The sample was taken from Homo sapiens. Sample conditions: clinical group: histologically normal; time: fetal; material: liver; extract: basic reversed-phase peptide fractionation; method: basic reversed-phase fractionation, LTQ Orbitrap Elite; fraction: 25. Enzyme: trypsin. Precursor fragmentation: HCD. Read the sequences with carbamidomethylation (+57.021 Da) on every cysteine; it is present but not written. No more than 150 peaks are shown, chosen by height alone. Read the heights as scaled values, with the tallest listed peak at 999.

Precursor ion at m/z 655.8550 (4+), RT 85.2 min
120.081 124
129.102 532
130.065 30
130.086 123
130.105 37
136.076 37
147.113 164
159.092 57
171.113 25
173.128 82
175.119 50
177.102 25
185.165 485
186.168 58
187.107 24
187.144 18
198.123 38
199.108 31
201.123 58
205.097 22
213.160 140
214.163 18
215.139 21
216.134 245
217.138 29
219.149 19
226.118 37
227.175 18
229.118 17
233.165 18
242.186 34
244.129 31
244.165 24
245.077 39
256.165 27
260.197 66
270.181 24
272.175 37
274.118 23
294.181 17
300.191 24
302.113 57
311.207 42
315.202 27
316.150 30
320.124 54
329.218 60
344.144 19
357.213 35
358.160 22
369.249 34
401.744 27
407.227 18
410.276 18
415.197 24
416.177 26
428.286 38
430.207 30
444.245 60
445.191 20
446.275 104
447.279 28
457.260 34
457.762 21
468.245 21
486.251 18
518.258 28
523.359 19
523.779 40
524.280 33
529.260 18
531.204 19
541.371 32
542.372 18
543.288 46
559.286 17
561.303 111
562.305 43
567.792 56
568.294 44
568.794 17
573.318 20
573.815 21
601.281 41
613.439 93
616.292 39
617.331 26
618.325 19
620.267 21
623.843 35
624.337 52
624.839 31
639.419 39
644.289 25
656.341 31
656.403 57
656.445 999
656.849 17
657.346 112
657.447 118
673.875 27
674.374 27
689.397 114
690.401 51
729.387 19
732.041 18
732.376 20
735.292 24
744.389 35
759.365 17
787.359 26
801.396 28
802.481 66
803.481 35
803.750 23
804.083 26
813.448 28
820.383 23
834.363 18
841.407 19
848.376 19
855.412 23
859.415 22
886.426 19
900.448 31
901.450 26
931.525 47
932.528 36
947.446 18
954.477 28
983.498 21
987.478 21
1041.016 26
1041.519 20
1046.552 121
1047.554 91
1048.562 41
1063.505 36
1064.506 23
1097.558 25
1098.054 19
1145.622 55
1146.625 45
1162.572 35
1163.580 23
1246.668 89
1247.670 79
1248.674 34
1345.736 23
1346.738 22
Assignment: IVSKIDGDKDGFVTVDELKDWIK [99%]
PTMs: none | Error: +4.3 ppm | Intensity explained: 59% | Species: Homo sapiens | Measured neutral mass: 2619.391 Da | Residues the ladder does not order: I1-V2, D6-G7, D8-F12
Assigned peaks:
y1	147.113
y2	260.197
y3	446.275
y4	561.303
y5	689.397
y6	802.481
y6²⁺	401.744
y7	931.525
y8	1046.552
y8²⁺	523.779
y9	1145.622
y9²⁺	573.318
y10	1246.668
y10²⁺	623.843
y11	1345.736
b2	213.160
b3	300.191
b4	428.286
b5	541.371
b7²⁺	357.213
y1-H2O	129.102
y1-NH3	130.086
y2-H2O	242.186
y4-H2O	543.288
y7-H2O²⁺	457.260
b4-H2O	410.276
b5-H2O	523.359
b14-H2O²⁺	729.387
a2	185.165
int VT-CO	173.128
int GF-CO	177.102
int VS	187.107
int SK-H2O	198.123
int VT	201.123
int GF	205.097
int SK	216.134
int ID	229.118
int DK	244.129
int DE	245.077
int DW-CO	274.118
int DW	302.113
int SKI-H2O	311.207
int VSK	315.202
int TVD	316.150
int DGF	320.124
int SKI	329.218
int VDE	344.144
int DEL	358.160
int DWI	415.197
int DGDK	416.177
int KDW	430.207
int SKID	444.245
int TVDE	445.191
imm(F)	120.081
imm(W)	159.092
y1-H2O isotope	130.105
a2 isotope	186.168
b2 isotope	214.163
int SK isotope	217.138
y3 isotope	447.279
y7-H2O²⁺ isotope	457.762
y8²⁺ isotope	524.280
b5 isotope	542.372
y4 isotope	562.305
y9²⁺ isotope	573.815
y5 isotope	690.401
y6 isotope	803.481
y7 isotope	932.528
y8 isotope	1047.554
y8 2nd isotope	1048.562
y9 isotope	1146.625
y10 isotope	1247.670
y10 2nd isotope	1248.674
y11 isotope	1346.738